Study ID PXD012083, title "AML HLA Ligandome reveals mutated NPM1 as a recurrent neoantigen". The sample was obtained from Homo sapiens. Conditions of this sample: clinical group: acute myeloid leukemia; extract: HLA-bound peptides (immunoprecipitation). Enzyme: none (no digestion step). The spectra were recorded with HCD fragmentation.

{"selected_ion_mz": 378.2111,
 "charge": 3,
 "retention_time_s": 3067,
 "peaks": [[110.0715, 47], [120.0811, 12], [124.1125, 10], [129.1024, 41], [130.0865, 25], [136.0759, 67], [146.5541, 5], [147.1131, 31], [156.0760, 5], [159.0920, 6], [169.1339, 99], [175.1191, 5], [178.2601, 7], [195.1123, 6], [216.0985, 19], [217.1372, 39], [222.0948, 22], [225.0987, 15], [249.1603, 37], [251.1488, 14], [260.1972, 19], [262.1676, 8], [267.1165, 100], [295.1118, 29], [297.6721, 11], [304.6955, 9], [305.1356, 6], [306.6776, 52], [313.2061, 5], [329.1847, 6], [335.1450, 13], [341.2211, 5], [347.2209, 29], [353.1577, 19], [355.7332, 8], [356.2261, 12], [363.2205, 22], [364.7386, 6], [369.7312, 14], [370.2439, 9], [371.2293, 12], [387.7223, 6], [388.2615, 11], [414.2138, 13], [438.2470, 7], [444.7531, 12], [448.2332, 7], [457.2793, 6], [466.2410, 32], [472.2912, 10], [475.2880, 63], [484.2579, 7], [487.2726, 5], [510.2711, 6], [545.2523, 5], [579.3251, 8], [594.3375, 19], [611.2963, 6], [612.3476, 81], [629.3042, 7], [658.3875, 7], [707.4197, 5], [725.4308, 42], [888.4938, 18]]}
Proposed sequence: LMYIHSQLK (0.99)
Molecular formula: C52H85N13O13S
Theoretical neutral mass: 1131.6111 Da
Backbone bonds with an ion: 7 of 8
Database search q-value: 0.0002
Protein match: Choline transporter-like protein 1 (SLC44A1, Q8WWI5)
Residues: 460-468
Species: Homo sapiens
Measured neutral mass: 1131.611 Da
Residues the ladder does not order: S6-Q7
Peaks accounted for: 267.1165 is internal MY-CO; 612.3476 is y5+; 136.0759 is immonium Y; 475.2880 is y4+; 306.6776 is y5++; 110.0715 is immonium H; 725.4308 is y6+; 129.1024 is y1-H2O+; 217.1372 is a2+; 466.2410 is internal IHSQ; 147.1131 is y1+; 295.1118 is internal MY; 130.0865 is y1-NH3+; 363.2205 is y6++; 353.1577 is internal HSQ; 594.3375 is y5-H2O+; 260.1972 is y2+; 216.0985 is internal SQ; 888.4938 is y7+; 225.0987 is internal HS; 251.1488 is internal IH; 414.2138 is internal YIH; 335.1450 is internal HSQ-H2O; 444.7531 is y7++; 371.2293 is y3-NH3+; 297.6721 is y5-H2O++; 370.2439 is y3-H2O+; 510.2711 is y8++; 457.2793 is y4-H2O+; 329.1847 is internal SQL; 545.2523 is internal MYIH; 707.4197 is y6-H2O+